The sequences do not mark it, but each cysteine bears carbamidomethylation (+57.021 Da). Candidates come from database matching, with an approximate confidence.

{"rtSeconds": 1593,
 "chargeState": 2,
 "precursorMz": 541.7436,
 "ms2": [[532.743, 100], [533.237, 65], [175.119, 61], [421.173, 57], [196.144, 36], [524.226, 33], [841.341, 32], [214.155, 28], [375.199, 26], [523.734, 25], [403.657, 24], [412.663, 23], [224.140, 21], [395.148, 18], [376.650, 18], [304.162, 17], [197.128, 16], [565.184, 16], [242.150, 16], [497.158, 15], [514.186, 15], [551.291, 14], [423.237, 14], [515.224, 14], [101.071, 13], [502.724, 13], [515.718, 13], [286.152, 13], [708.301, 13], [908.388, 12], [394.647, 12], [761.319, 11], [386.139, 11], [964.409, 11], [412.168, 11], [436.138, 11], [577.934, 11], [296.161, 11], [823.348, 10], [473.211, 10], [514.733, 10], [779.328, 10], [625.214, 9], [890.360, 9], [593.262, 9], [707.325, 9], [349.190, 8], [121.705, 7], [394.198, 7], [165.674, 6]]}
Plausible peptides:
  QIAQQDAER and an aluminium ion in place of three protons (+23.958 Da), position not fixed by the fragments (90%)
Species: Saccharomyces cerevisiae
Interpreted peaks: 101.071 a1 | 175.119 y1 | 214.155 a2 | 224.140 b2-H2O | 242.150 b2 | 286.152 y2-H2O | 296.161 b3-NH3 | 304.162 y2 | 375.199 y3 | 376.650 y6-H2O++ | 412.168 y7-H2O++ | 412.663 y7-NH3++ | 421.173 y7++ | 423.237 b4-H2O | 497.158 y4-NH3 | 514.186 y4 | 532.743 p-H2O++ | 551.291 b5-H2O | 625.214 y5-NH3 | 761.319 b7-H2O | 779.328 b7 | 841.341 y7 | 890.360 b8-H2O

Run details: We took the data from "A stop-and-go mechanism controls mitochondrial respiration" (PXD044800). The origin of the sample is Saccharomyces cerevisiae. Enzymatic digestion was performed using trypsin. For these measurements the instrument was Orbitrap Exploris 480.